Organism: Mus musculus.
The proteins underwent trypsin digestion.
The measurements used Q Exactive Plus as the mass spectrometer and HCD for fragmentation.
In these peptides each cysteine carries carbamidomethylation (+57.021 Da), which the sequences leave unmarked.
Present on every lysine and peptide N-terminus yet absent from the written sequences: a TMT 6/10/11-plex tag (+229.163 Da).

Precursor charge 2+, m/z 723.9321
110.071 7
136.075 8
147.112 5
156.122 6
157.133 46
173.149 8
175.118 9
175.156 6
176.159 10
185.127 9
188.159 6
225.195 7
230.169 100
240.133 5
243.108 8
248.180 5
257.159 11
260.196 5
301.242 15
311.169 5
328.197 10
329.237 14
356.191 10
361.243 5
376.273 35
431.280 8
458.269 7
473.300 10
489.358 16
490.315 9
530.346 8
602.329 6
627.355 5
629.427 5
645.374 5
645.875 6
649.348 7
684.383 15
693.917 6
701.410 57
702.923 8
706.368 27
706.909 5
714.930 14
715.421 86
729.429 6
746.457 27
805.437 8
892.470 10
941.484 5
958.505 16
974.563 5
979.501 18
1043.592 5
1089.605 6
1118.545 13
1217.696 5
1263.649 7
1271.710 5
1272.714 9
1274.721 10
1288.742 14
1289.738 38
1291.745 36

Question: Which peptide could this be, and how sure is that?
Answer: SRLDQELK
Reliability: 0.99
Could also be: none in contention

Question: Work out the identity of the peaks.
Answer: {"230.17": "cleaved tag", "376.27": "y1", "473.30": "b2", "489.36": "y2", "684.38": "b4-NH3", "701.41": "b4", "714.93": "parent-H2O++", "715.42": "parent-NH3++", "729.43": "y4-NH3", "746.46": "y4", "941.48": "b6-NH3", "958.51": "b6", "974.56": "y6"}

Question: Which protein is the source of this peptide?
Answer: Small ribosomal subunit protein uS4 (Rps9, Q6ZWN5), residues 23 to 30.

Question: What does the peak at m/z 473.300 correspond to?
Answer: m/z 473.300 represents b2, namely the first 2 residues (SR), charge 1+.

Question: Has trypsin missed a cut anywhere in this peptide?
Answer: Yes, 1: after R2.

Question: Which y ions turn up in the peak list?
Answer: y1, y2, y4 and y6.